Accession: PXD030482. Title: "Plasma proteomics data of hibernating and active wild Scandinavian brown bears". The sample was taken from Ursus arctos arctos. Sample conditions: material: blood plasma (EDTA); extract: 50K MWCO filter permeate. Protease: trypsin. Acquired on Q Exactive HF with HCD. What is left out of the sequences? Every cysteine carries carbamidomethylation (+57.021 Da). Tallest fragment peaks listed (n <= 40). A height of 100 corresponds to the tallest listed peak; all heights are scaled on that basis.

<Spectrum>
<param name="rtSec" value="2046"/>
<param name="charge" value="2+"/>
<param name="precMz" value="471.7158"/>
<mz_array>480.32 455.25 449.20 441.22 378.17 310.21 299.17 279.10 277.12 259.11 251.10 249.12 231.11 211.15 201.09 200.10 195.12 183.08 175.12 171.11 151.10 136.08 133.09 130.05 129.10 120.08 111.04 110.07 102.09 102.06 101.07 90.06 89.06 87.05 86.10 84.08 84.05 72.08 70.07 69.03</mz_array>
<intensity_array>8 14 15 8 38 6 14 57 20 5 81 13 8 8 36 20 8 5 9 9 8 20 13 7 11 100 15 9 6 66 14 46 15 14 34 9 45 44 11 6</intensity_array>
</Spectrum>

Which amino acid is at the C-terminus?
Alanine, A.

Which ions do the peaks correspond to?
y1 90.06; b2 279.10; b3 378.17; b4 449.20; y2-H2O 201.09; a2 251.10; int VA 171.11; int AQ 200.10; int FE-CO 249.12; int FE-H2O 259.11; int FE 277.12; int VAQ 299.17; imm V 72.08; imm E-H2O 84.05; imm Q 101.07; imm E 102.06; imm F 120.08; imm Y 136.08

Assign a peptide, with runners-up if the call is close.
DYVAQFEA, 0.90

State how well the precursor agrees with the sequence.
The error is +4.2 ppm, given a calculated m/z of 471.7138.

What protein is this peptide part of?
Apolipoprotein A-I (APOA1, P15497, Bos taurus), residues 51 to 58 (shared; other genes: 2).

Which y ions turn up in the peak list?
y1.